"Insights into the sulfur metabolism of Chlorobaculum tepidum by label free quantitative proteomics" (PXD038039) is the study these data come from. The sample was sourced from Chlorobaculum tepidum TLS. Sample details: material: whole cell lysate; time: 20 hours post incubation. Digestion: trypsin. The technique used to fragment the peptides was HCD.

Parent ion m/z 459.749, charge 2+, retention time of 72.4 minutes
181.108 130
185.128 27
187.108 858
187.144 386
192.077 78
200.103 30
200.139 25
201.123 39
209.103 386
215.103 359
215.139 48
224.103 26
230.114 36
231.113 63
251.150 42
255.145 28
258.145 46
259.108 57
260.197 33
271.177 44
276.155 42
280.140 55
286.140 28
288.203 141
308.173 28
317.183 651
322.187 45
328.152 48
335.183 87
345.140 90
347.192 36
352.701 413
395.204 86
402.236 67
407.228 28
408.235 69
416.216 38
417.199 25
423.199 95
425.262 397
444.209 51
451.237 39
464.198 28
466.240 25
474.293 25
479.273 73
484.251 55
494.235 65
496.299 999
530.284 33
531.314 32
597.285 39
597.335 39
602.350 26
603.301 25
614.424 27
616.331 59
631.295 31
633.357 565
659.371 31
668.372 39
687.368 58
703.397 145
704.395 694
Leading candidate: DVAHAHLR
Confidence: 99%
Modified residues: none
Formula: C39H63N15O11
Intensity explained: 78%
Cleavages seen: 6 of 7
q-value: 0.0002
Observed mass: 917.483 Da
Cleavage: one end was not made by the enzyme
Order not shown by the fragments: L7-R8
Annotation:
| m/z | ion |
|---|---|
| 181.108 | internal AH-28 |
| 187.108 | a2 |
| 209.103 | internal AH |
| 215.103 | b2 |
| 251.150 | internal HL |
| 258.145 | a3 |
| 271.177 | y2-17 |
| 280.140 | internal AHA |
| 286.140 | b3 |
| 288.203 | y2 |
| 308.173 | internal VAH |
| 317.183 | y5(2+) |
| 322.187 | internal AHL |
| 352.701 | y6(2+) |
| 395.204 | a4 |
| 402.236 | y7(2+) |
| 408.235 | y3-17 |
| 417.199 | internal AHAH |
| 423.199 | b4 |
| 425.262 | y3 |
| 451.237 | precursor-17(2+) |
| 466.240 | a5 |
| 479.273 | y4-17 |
| 494.235 | b5 |
| 496.299 | y4 |
| 603.301 | a6 |
| 616.331 | y5-17 |
| 631.295 | b6 |
| 633.357 | y5 |
| 687.368 | y6-17 |
| 704.395 | y6 |